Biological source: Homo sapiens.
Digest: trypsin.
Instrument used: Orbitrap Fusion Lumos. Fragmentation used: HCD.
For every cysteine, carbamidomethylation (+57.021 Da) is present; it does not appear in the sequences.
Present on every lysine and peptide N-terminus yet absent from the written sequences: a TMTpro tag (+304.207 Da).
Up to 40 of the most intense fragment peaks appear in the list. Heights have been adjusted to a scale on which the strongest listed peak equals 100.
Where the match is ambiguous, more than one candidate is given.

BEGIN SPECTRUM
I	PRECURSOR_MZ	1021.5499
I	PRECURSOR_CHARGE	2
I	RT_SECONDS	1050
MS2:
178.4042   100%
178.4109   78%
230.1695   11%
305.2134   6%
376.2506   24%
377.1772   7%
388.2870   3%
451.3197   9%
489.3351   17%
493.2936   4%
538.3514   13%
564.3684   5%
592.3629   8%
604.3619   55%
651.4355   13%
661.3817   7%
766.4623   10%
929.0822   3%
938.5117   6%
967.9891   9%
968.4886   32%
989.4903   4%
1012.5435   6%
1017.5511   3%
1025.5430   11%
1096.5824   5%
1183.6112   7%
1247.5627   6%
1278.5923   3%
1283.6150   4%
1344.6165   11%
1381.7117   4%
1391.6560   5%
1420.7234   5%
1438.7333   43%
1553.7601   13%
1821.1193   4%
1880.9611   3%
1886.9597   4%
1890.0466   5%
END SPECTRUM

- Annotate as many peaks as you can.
  451.32 y1 +K, 538.35 y2 +S, 651.44 y3 +I, 766.46 y4 +D, 938.51 y6 +GD, 1025.54 y7 +S, 1096.58 y8 +A, 1183.61 y9 +S, 1381.71 y11 +PT, 1438.73 y12 +G, 1553.76 y13 +N[+0.9840], 376.25 b1 +A, 489.34 b2 +I, 604.36 b3 +N[+0.9840], 661.38 b4 +G, 1017.55 b8, 1391.66 b12, 1420.72 y12-18, 1012.54 precursor-18^2, 305.21 intact tag

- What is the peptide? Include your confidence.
  AIN[+0.9840]GPTSASGDDISK (0.99)

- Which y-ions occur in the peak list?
  y1, y2, y3, y4, y6, y7, y8, y9, y11, y12 and y13.

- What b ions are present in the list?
  b1, b2, b3, b4, b8 and b12.